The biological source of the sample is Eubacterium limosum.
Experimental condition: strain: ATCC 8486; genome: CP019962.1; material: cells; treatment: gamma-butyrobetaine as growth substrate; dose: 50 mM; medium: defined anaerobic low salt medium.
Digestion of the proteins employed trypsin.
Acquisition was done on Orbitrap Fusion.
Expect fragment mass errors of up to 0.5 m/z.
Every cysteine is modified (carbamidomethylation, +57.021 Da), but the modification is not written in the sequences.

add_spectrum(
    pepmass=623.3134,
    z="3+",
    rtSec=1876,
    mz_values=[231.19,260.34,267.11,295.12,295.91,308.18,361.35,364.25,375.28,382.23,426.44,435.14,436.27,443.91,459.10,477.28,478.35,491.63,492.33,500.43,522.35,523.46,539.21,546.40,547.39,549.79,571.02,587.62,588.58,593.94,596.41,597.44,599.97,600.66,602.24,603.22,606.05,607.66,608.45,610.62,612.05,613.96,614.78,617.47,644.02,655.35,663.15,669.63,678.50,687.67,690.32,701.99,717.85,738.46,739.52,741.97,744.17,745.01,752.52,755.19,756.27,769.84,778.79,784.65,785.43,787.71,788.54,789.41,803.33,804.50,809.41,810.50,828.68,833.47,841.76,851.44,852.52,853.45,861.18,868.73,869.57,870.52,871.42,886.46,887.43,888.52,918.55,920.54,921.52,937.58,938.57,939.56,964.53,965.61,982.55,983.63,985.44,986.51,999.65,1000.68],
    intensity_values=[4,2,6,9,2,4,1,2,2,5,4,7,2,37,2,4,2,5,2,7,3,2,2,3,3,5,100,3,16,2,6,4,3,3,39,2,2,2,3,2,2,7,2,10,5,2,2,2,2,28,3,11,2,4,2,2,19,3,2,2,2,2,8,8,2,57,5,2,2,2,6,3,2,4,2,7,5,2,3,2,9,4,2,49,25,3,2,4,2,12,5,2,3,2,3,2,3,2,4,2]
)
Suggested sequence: M(ox)FSISSSIIPVEYGGHK
How sure: very high, 99%
Runners-up: none
Calculated monoisotopic mass: 1866.9186 Da; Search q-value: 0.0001; Observed mass: 1866.918 Da
Peak labels: 787.71: y15^2 | 886.46: y8 | 443.91: y8^2 | 687.67: y13^2 | 887.43: y8 M+1 | 744.17: y14^2 | 617.47: precursor-18^3 | 295.12: b2 | 869.57: b8 | 382.23: b3 | 870.52: b8 M+1 | 999.65: y9 | 690.32: y6 | 982.55: b9 | 1000.68: y9 M+1 | 983.63: b9 M+1